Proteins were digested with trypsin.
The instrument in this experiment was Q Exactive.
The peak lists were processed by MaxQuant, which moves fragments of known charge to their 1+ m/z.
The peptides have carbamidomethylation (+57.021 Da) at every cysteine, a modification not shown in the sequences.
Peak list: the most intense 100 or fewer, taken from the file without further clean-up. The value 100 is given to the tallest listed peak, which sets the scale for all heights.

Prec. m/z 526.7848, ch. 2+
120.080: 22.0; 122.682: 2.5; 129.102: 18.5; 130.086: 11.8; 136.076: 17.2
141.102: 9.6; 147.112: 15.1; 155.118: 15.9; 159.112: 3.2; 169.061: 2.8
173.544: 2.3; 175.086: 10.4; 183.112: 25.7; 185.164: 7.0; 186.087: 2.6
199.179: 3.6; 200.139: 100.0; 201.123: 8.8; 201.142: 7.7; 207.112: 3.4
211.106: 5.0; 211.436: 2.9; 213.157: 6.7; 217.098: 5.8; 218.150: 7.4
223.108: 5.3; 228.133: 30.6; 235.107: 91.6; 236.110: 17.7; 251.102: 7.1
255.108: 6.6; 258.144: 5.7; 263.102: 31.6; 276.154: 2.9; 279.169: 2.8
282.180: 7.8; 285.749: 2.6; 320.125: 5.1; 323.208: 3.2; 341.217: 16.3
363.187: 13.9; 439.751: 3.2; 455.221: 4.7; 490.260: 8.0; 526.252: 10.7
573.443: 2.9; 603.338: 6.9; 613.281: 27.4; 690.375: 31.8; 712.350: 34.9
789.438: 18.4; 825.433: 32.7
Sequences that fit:
1) NLLVSYSEK: 99%
Modifications: none; Elemental formula: C47H77N11O16; Calculated mass: 1051.5550 Da; Precursor error: +0.1 ppm; Intensity explained: 53%; Backbone bonds with an ion: 6 of 8
Matched peaks: 200.139 is a2; 712.350 is y6; 825.433 is y7; 690.375 is b6; 228.133 is b2; 613.281 is y5; 129.102 is y1-H2O; 136.076 is imm Y; 341.217 is b3; 147.112 is y1; 363.187 is y3; 130.086 is y1-NH3; 201.142 is a2 isotope; 251.102 is int(SY); 185.164 is int(LV-CO); 213.157 is int(LV); 258.144 is y2-H2O; 223.108 is int(SY-CO); 211.106 is b2-NH3; 323.208 is b3-H2O; 276.154 is y2